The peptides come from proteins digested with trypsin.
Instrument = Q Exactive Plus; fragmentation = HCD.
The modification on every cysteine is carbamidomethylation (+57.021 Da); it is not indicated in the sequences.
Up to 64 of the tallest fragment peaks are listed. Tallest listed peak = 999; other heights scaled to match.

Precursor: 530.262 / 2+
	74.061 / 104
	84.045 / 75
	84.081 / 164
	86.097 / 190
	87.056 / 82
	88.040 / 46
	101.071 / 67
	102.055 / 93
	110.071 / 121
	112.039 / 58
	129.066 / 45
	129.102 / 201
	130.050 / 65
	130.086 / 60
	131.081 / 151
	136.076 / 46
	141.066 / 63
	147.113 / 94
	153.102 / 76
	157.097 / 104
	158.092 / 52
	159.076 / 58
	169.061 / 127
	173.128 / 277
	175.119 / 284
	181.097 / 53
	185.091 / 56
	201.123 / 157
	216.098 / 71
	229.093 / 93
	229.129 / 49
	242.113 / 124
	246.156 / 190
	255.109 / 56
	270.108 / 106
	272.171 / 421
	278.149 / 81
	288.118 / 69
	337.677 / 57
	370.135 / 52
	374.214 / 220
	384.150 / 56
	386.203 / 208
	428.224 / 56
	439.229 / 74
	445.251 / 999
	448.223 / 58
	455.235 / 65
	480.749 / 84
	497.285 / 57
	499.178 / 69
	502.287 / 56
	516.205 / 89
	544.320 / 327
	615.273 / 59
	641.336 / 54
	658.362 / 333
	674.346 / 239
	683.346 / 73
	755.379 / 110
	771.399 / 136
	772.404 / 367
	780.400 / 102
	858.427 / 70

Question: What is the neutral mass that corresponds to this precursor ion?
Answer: It is 1058.509 Da, since (m/z − 1.00728) × 2 gives that value.

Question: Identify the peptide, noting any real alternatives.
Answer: (+42.01)-SGTNNVAQAR
Probability correct: 99%

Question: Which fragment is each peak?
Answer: [(445.251, "y4"), (772.404, "y7"), (658.362, "y6"), (544.320, "y5"), (175.119, "y1"), (374.214, "y3"), (246.156, "y2"), (169.061, "b2-H2O"), (755.379, "y7-NH3"), (270.108, "b3-H2O"), (74.061, "imm. T"), (229.093, "int(NN)"), (102.055, "a1"), (516.205, "b5"), (87.056, "imm. N"), (84.045, "imm. Q-NH3"), (216.098, "int(TN)"), (288.118, "b3"), (499.178, "b5-NH3"), (101.071, "imm. Q"), (130.050, "b1"), (615.273, "b6"), (159.076, "a2"), (384.150, "b4-H2O"), (428.224, "y4-NH3"), (641.336, "y6-NH3"), (158.092, "y1-NH3"), (229.129, "y2-NH3")]

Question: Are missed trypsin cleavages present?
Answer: Count: 0.